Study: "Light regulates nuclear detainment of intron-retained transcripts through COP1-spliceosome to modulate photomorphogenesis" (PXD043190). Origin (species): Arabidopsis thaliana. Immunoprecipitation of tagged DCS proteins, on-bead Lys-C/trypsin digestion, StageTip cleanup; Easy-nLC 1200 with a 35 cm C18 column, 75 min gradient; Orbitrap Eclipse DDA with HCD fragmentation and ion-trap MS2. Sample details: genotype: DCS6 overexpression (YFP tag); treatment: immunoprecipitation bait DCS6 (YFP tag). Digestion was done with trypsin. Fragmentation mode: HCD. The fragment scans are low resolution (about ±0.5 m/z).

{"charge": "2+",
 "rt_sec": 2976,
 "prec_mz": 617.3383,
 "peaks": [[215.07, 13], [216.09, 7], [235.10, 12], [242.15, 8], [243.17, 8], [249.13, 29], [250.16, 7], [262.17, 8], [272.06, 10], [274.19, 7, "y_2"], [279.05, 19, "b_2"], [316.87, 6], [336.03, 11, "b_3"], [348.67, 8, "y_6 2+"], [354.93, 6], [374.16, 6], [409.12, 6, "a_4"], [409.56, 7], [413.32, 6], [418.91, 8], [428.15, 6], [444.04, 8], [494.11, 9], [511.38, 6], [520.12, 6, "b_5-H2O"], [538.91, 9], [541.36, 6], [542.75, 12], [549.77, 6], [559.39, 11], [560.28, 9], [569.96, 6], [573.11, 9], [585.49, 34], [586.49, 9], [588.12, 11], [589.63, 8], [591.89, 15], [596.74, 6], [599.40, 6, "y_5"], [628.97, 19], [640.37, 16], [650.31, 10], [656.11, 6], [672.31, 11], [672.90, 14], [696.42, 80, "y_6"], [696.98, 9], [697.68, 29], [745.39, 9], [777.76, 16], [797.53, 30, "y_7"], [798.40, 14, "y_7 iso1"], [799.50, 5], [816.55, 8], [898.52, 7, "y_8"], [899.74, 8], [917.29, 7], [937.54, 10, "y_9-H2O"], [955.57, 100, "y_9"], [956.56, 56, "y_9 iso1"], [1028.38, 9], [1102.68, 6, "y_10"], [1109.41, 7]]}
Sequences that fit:
1. MM[+15.9949]GTTPVIIVR | leaning
2. M[+15.9949]MGTTPVIIVR | doubtful
Precursor neutral mass: 1232.662 Da